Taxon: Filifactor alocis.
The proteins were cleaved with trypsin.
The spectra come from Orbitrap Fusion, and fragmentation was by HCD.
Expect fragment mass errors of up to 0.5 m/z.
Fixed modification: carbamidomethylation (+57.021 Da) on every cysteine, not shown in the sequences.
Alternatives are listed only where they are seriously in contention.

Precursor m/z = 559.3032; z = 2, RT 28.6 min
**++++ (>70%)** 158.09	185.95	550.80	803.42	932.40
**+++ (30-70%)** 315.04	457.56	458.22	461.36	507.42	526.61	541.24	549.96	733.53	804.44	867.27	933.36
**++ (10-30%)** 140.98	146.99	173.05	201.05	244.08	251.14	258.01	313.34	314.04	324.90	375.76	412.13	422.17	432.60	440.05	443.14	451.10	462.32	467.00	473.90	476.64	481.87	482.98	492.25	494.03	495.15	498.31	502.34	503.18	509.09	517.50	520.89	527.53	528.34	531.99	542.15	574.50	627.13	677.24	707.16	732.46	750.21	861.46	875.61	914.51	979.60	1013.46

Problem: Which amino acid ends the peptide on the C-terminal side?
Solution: Lysine, i.e. K.

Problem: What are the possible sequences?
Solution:
1) NAEAGTIWKK 0.99

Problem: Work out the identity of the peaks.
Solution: y1 (146.99) | y3 (461.36) | y4 (574.50) | y6 (732.46) | y7 (803.42) | y8 (932.40) | y8++ (467.00) | y9++ (502.34) | b2 (185.95) | b3 (315.04) | b5 (443.14) | a2 (158.09) | precursor-H2O++ (549.96) | y7 M+1 (804.44) | y8 M+1 (933.36)

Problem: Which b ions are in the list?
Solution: b2, b3 and b5.

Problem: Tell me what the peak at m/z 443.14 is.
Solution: The peak at m/z 443.14 is b5: the first 5 residues (NAEAG), charge 1+.

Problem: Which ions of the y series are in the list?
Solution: y1, y3, y4, y6, y7, y8 and y9.